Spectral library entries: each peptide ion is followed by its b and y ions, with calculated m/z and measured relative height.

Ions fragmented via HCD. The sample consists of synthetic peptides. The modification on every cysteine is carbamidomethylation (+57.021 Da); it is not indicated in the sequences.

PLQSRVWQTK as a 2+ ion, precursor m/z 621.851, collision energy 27
[147.113:49] y1
[211.144:48] b2
[248.160:100] y2
[339.203:26] b3
[376.219:29] y3
[426.235:3] b4
[434.245:5] b7^2
[498.275:76] b8^2
[516.783:54] y8^2
[548.799:51] b9^2
[562.298:33] y4
[573.325:59] y9^2
[582.336:24] b5
[661.367:15] y5
[681.404:37] b6
[817.468:7] y6
[867.484:61] b7
[904.500:37] y7
[995.542:92] b8
[1032.558:65] y8
[1096.590:40] b9
[1145.643:16] y9

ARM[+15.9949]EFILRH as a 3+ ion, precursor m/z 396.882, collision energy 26
[156.077:16] y1
[156.593:1] y2^2
[188.094:1] b3^2
[213.135:7] y3^2
[228.146:2] b2
[252.615:7] b4^2
[269.677:9] y4^2
[326.150:7] b5^2
[343.211:4] y5^2
[375.181:5] b3
[382.692:1] b6^2
[425.262:100] y3
[481.250:1] y7^2
[504.223:47] b4
[517.284:14] b8^2
[538.346:48] y4
[559.300:3] y8^2
[651.292:42] b5
[685.414:5] y5
[764.376:5] b6
[814.457:1] y6
[877.460:1] b7

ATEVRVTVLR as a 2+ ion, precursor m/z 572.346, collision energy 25
[173.092:4] b2
[175.119:41] y1
[302.135:4] b3
[387.271:3] y3
[421.782:100] y7^2
[488.319:4] y4
[557.304:3] b5
[587.388:8] y5
[856.489:11] b8
[969.573:35] b9

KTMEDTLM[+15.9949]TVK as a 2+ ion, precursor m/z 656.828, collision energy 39
[147.113:100] y1
[230.150:26] b2
[246.181:52] y2
[347.229:65] y3
[361.190:7] b3
[490.233:16] b4
[494.264:43] y4
[542.257:7] y9^2
[605.260:22] b5
[607.348:15] y5
[706.308:43] b6
[708.396:19] y6
[819.392:54] b7
[823.423:23] y7
[952.466:21] y8
[966.427:10] b8
[1067.475:4] b9
[1083.506:17] y9
[1166.543:6] b10
[1184.554:13] y10